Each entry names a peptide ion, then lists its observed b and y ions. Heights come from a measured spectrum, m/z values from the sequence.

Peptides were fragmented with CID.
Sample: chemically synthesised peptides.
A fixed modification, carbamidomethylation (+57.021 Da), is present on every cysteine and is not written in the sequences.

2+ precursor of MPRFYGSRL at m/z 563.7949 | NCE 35
432.26 ... 12% [y4]
449.75 ... 35% [y7++]
498.25 ... 100% [b8++]
532.27 ... 12% [b4]
595.32 ... 12% [y5]
695.33 ... 6% [b5]
742.39 ... 24% [y6]
839.39 ... 6% [b7]

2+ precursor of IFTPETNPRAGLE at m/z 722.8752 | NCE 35
261.14 ... 7% [y2]
318.17 ... 2% [y3]
362.21 ... 16% [b3]
389.20 ... 1% [y4]
542.28 ... 100% [y10++]
545.30 ... 2% [y5]
588.30 ... 2% [b5]
592.80 ... 74% [y11++]
642.36 ... 29% [y6]
649.35 ... 11% [b12++]
666.33 ... 4% [y12++]
689.35 ... 2% [b6]
756.40 ... 9% [y7]
803.39 ... 6% [b7]
857.45 ... 14% [y8]
986.49 ... 7% [y9]
1056.55 ... 2% [b9]
1083.54 ... 66% [y10]
1184.59 ... 18% [y11]

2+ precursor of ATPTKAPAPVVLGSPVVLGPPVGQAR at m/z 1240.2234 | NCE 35
499.29 ... 2% [b5]
570.32 ... 15% [b6]
627.36 ... 1% [y6]
667.38 ... 1% [b7]
694.40 ... 1% [b15++]
724.41 ... 11% [y7]
738.41 ... 4% [b8]
773.46 ... 1% [y16++]
781.43 ... 23% [y8]
871.52 ... 2% [y18++]
894.52 ... 14% [y9]
934.54 ... 3% [b10]
955.56 ... 4% [y20++]
975.57 ... 2% [b21++]
991.08 ... 6% [y21++]
993.58 ... 10% [y10]
1033.60 ... 5% [b11]
1055.13 ... 11% [y22++]
1092.65 ... 2% [y11]
1105.65 ... 2% [y23++]
1117.65 ... 1% [b24++]
1146.69 ... 11% [b12]
1153.17 ... 2% [b25++]
1154.18 ... 56% [y24++]
1189.71 ... 30% [y12]
1203.71 ... 4% [b13]
1204.70 ... 5% [y25++]
1276.74 ... 11% [y13]
1290.74 ... 8% [b14]
1333.76 ... 36% [y14]
1446.84 ... 18% [y15]
1486.86 ... 4% [b16]
1545.91 ... 16% [y16]
1585.93 ... 4% [b17]
1699.02 ... 10% [b18]
1742.03 ... 38% [y18]
1756.04 ... 5% [b19]
1813.07 ... 4% [y19]
1910.12 ... 100% [y20]
1981.16 ... 21% [y21]

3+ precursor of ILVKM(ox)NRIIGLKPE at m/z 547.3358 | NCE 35
227.18 ... 29% [b2]
227.67 ... 9% [b4++]
245.11 ... 65% [y2]
326.24 ... 6% [b3]
373.21 ... 9% [y3]
436.26 ... 18% [b7++]
492.80 ... 12% [b8++]
520.32 ... 24% [y9++]
577.86 ... 9% [b10++]
593.83 ... 35% [y10++]
634.40 ... 21% [b11++]
656.40 ... 12% [y6]
657.88 ... 82% [y11++]
698.45 ... 100% [b12++]
707.42 ... 94% [y12++]
746.97 ... 12% [b13++]
763.96 ... 18% [y13++]
769.48 ... 9% [y7]
871.52 ... 6% [b7]

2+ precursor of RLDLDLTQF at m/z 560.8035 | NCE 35
166.09 ... 12% [y1]
294.14 ... 31% [y2]
385.22 ... 16% [b3]
395.19 ... 41% [y3]
414.23 ... 6% [b7++]
478.26 ... 78% [b8++]
498.30 ... 100% [b4]
508.28 ... 9% [y4]
613.33 ... 6% [b5]
623.30 ... 12% [y5]
726.41 ... 47% [b6]
827.46 ... 56% [b7]
955.52 ... 53% [b8]

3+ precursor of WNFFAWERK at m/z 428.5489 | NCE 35
152.11 ... 5% [y2++]
216.63 ... 1% [y3++]
301.13 ... 6% [b2]
303.21 ... 3% [y2]
309.67 ... 6% [y4++]
345.19 ... 5% [y5++]
418.72 ... 18% [y6++]
432.26 ... 3% [y3]
492.26 ... 34% [y7++]
549.28 ... 100% [y8++]
569.27 ... 20% [b8++]
618.34 ... 5% [y4]
689.37 ... 2% [y5]
836.44 ... 1% [y6]

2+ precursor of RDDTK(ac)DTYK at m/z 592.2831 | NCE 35
272.14 ... 8% [b2]
310.18 ... 11% [y2]
329.66 ... 1% [b5++]
387.16 ... 31% [b3]
399.21 ... 1% [y6++]
411.22 ... 57% [y3]
437.70 ... 10% [b7++]
488.21 ... 4% [b4]
514.23 ... 2% [y8++]
519.23 ... 5% [b8++]
526.25 ... 8% [y4]
658.32 ... 12% [b5]
696.36 ... 2% [y5]
773.34 ... 100% [b6]
797.40 ... 29% [y6]
874.39 ... 34% [b7]
912.43 ... 8% [y7]
1027.46 ... 4% [y8]
1037.45 ... 39% [b8]

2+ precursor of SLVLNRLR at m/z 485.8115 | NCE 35
175.12 ... 61% [y1]
201.12 ... 100% [b2]
279.68 ... 11% [y4++]
288.20 ... 30% [y2]
300.19 ... 50% [b3]
336.22 ... 22% [y5++]
342.21 ... 4% [b6++]
385.75 ... 80% [y6++]
413.28 ... 6% [b4]
442.30 ... 13% [y7++]
444.30 ... 11% [y3]
558.35 ... 28% [y4]
671.43 ... 46% [y5]
683.42 ... 70% [b6]
770.50 ... 24% [y6]
796.50 ... 87% [b7]

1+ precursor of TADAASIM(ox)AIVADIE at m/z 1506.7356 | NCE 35
630.31 ... 3% [b7]
730.40 ... 7% [y7]
777.34 ... 6% [b8]
848.38 ... 13% [b9]
877.43 ... 13% [y8]
961.47 ... 33% [b10]
990.52 ... 4% [y9]
1060.53 ... 42% [b11]
1077.55 ... 4% [y10]
1131.57 ... 38% [b12]
1148.59 ... 4% [y11]
1219.62 ... 4% [y12]
1246.60 ... 63% [b13]
1359.68 ... 100% [b14]

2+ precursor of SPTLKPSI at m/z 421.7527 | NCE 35
132.10 ... 4% [y1]
185.09 ... 60% [b2]
219.13 ... 3% [y2]
279.19 ... 4% [y5++]
286.14 ... 6% [b3]
316.19 ... 21% [y3]
329.71 ... 39% [y6++]
356.21 ... 10% [b7++]
378.24 ... 100% [y7++]
399.22 ... 24% [b4]
444.28 ... 47% [y4]
527.32 ... 11% [b5]
557.37 ... 43% [y5]
624.37 ... 3% [b6]
658.41 ... 78% [y6]
711.40 ... 12% [b7]
755.47 ... 3% [y7]

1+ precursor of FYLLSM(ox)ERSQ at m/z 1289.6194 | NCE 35
390.21 ... 29% [y3]
424.22 ... 5% [b3]
519.25 ... 12% [y4]
537.31 ... 2% [b4]
624.34 ... 6% [b5]
666.29 ... 2% [y5]
753.32 ... 9% [y6]
771.37 ... 1% [b6]
866.40 ... 7% [y7]
900.42 ... 5% [b7]
979.49 ... 8% [y8]
1056.52 ... 41% [b8]
1143.55 ... 100% [b9]

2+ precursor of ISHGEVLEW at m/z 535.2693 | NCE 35
205.10 ... 36% [y1]
334.14 ... 9% [y2]
433.22 ... 6% [b8++]
447.22 ... 6% [y3]
524.25 ... 4% [b5]
546.29 ... 1% [y4]
623.31 ... 14% [b6]
736.40 ... 38% [b7]
865.44 ... 100% [b8]